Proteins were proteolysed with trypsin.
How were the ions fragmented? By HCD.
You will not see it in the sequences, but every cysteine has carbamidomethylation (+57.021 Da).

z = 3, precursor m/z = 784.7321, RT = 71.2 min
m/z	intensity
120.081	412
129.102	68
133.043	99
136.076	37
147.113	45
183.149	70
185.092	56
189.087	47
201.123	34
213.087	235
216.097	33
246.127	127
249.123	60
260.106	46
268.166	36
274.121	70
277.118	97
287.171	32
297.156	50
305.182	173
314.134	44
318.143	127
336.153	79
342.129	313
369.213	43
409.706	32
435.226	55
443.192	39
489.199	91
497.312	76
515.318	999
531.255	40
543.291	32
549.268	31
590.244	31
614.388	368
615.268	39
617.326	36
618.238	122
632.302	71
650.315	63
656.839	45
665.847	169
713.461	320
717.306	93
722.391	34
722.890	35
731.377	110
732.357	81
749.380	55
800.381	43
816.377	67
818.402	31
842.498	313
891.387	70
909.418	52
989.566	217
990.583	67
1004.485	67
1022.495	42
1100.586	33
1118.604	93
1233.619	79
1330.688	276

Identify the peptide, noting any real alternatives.
TSFVNTVCLPDEFEVVPIGTK
Reliability: confident, 99%

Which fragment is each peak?
515.318 [y5] | 120.081 [imm(F)] | 614.388 [y6] | 713.461 [y7] | 342.129 [internal PDE] | 842.498 [y8] | 1330.688 [y12] | 213.087 [internal PD] | 989.566 [y9] | 305.182 [y3] | 665.847 [y12^2] | 318.143 [b3-18] | 246.127 [internal CL-28] | 618.238 [internal PDEFE] | 731.377 [b7-18] | 133.043 [imm(C(cam))] | 277.118 [internal EF] | 1118.604 [y10] | 717.306 [internal PDEFEV] | 489.199 [internal PDEF] | 732.357 [b7-17] | 336.153 [b3] | 497.312 [y5-18] | 632.302 [b6-18] | 274.121 [internal CL] | 129.102 [y1-18] | 1004.485 [b9-18] | 650.315 [b6] | 249.123 [internal EF-28] | 185.092 [internal PD-28] | 749.380 [b7] | 435.226 [b4] | 909.418 [b8] | 189.087 [b2] | 260.106 [internal VC] | 147.113 [y1] | 656.839 [y12-18^2] | 369.213 [internal PIGT] | 1022.495 [b9] | 531.255 [b5-18] | 268.166 [internal PIG] | 617.326 [y11^2] | 722.890 [y13^2 iso1] | 722.391 [y13^2] | 201.123 [y4-17^2] | 1100.586 [y10-18] | 216.097 [internal NT] | 287.171 [y3-18] | 549.268 [b5]

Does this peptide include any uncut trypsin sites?
Count: 0.

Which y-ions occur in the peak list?
y1, y3, y5, y6, y7, y8, y9, y10, y11, y12 and y13.